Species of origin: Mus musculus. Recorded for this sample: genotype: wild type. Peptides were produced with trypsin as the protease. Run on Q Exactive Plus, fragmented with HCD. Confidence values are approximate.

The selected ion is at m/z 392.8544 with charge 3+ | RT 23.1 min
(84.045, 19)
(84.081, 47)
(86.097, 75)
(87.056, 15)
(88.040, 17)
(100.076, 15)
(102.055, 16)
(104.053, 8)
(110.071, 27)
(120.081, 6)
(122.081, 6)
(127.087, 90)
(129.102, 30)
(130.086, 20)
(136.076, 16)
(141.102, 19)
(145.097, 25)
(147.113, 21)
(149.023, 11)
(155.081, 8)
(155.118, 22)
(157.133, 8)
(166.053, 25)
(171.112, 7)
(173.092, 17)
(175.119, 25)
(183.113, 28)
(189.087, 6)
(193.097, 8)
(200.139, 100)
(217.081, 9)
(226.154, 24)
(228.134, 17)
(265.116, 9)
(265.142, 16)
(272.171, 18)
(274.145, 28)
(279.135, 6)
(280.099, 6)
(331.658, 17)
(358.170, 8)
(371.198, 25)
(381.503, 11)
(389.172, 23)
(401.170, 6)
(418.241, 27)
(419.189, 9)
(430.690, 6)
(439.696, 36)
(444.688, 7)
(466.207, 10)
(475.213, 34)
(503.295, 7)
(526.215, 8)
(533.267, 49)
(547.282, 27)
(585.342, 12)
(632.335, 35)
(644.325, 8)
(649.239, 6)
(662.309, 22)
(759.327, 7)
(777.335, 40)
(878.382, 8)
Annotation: 84.045 -> immonium E-H2O | 84.081 -> immonium K-NH3 | 86.097 -> immonium L/I | 87.056 -> a1 | 88.040 -> immonium D | 102.055 -> immonium E | 129.102 -> y1-H2O | 130.086 -> y1-NH3 | 145.097 -> int(AT-CO) | 147.113 -> y1 | 155.081 -> int(AT-H2O) | 173.092 -> int(AT) | 189.087 -> int(TD-CO) | 200.139 -> a2 | 217.081 -> int(TD) | 228.134 -> b2 | 265.142 -> y4-H2O 2+ | 274.145 -> y4 2+ | 331.658 -> y5 2+ | 389.172 -> y6 2+ | 418.241 -> y3 | 430.690 -> y7-H2O 2+ | 439.696 -> y7 2+ | 466.207 -> y8-H2O 2+ | 475.213 -> y8 2+ | 547.282 -> y4 | 662.309 -> y5 | 777.335 -> y6 | 878.382 -> y7
Rank 1: NIATDDERDK 99%
Modifications: none; Calculated monoisotopic mass: 1175.5418 Da; Mass error: -0.4 ppm; Matched intensity: 56%; Cleavages seen: 7 of 9; Protein match: Sodium/potassium-transporting ATPase subunit beta-2 (Atp1b2, P14231); Peptide ends: one end was not made by the enzyme; Order not shown by the fragments: N1-I2, R8-D9